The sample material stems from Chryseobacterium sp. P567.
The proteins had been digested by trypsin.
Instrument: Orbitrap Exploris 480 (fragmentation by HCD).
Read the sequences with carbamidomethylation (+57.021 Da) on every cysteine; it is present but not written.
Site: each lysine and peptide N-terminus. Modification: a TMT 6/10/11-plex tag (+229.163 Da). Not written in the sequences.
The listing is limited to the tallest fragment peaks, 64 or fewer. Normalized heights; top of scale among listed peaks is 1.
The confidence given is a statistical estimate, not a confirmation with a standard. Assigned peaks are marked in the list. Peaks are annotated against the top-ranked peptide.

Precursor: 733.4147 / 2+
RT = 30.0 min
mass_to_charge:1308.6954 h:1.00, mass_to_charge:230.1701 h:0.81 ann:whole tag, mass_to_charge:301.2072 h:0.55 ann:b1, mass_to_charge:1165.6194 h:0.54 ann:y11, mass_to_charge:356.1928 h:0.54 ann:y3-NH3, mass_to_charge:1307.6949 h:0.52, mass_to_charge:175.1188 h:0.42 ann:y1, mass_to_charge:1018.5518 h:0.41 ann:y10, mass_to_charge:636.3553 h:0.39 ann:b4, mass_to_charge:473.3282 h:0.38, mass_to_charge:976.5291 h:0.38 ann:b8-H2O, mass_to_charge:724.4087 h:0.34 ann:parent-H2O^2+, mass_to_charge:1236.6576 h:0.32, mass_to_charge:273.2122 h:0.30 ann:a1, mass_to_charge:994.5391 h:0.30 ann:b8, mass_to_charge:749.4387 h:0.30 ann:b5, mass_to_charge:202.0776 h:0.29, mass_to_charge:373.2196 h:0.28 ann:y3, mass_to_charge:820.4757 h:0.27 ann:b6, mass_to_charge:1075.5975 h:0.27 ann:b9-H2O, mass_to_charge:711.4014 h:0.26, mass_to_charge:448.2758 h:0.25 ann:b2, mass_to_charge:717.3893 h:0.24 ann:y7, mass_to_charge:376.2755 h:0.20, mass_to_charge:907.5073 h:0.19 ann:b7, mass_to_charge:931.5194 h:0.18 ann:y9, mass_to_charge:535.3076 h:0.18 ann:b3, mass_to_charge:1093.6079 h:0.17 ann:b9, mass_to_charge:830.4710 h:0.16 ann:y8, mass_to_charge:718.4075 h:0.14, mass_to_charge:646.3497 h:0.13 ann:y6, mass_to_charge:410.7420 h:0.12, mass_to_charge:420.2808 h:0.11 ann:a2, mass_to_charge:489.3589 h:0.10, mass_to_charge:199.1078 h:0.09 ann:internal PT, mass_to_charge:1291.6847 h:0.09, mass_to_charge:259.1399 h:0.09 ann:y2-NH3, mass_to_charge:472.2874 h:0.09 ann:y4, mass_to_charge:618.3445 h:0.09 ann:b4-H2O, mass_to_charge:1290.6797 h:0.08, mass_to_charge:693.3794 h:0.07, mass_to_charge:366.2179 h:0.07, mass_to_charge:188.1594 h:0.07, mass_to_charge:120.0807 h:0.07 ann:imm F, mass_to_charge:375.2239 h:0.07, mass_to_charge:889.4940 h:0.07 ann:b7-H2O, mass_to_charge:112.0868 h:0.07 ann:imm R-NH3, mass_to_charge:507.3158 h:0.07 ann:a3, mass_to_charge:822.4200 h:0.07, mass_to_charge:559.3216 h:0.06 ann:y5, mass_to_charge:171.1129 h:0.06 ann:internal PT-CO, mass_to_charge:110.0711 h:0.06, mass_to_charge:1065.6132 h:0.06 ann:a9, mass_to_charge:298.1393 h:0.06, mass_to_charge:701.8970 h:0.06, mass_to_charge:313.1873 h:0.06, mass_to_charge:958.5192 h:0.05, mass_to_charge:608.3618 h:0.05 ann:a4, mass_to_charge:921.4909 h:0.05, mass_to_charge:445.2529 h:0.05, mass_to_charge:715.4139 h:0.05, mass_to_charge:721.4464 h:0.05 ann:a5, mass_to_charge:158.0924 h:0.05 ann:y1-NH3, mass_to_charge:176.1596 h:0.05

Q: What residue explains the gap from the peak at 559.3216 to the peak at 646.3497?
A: The gap equals 87.0281 and corresponds to serine (S), which has a residue mass of 87.0320.

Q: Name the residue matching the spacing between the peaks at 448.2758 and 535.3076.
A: Spacing 87.0318 -> serine (S), residue mass 87.0320.

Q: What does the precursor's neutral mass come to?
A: By the relation M = (m/z − 1.00728) × 2, M is 1464.815 Da.

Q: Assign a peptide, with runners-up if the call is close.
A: AFSTIASSVPTR
Probability correct: 0.99
Competing matches: -

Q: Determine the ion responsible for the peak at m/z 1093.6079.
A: Peak at m/z 1093.6079, assigned b9: the first 9 residues (AFSTIASSV), charge 1+.

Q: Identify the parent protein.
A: Type I polyketide synthase (EG352_08180, A0AAD0YUY0, Chryseobacterium indologenes), residues 798 to 809; number of other genes with the same peptide: 1.

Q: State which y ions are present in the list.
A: y1, y3, y4, y5, y6, y7, y8, y9, y10 and y11.

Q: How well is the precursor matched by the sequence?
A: With a calculated m/z of 733.4142, the error comes to +0.6 ppm.